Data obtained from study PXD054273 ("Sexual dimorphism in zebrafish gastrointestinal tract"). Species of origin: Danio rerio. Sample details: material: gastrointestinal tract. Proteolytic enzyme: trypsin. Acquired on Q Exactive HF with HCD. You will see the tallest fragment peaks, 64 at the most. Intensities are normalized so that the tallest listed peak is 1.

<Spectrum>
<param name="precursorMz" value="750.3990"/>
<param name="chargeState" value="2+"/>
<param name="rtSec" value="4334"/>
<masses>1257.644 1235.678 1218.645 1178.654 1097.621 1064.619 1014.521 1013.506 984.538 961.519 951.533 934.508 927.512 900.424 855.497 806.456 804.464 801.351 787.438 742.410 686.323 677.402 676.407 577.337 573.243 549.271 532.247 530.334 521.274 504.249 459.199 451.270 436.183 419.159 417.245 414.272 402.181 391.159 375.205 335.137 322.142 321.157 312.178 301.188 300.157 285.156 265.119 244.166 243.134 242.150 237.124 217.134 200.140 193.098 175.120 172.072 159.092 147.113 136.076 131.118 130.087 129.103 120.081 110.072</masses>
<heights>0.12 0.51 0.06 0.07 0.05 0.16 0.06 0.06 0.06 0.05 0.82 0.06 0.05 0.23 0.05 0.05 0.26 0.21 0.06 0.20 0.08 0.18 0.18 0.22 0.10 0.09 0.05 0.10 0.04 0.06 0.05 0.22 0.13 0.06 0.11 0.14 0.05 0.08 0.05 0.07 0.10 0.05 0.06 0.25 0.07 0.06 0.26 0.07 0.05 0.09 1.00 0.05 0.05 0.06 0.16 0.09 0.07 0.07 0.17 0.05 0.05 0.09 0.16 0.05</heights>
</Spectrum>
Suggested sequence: TYGNIFQVYLGPK, very strong
Mods: none | Calculated monoisotopic mass: 1498.7820 Da | Intensity explained: 64% | Bond coverage: 11 of 12 | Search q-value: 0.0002 | Protein match: Cytochrome P450 2K18 isoform X1 (cyp2k18, A0A8M2BB11) | Position in protein: 72-84 | Taxon: Danio rerio | Neutral mass: 1498.783 Da | Order not fixed by the main ion series: T1-Y2
Explained peaks: 120.081: immonium F | 129.103: y1-H2O | 130.087: y1-NH3 | 136.076: immonium Y | 147.113: y1 | 172.072: internal GN | 237.124: a2 | 244.166: y2 | 265.119: b2 | 285.156: internal GNI | 301.188: y3 | 322.142: b3 | 335.137: internal YGN | 375.205: internal NIF | 414.272: y4 | 419.159: b4-NH3 | 436.183: b4 | 521.274: a5 | 532.247: b5-NH3 | 549.271: b5 | 577.337: y5 | 676.407: y6 | 787.438: y7-NH3 | 804.464: y7 | 934.508: y8-NH3 | 951.533: y8 | 1064.619: y9 | 1178.654: y10 | 1218.645: y11-NH3 | 1235.678: y11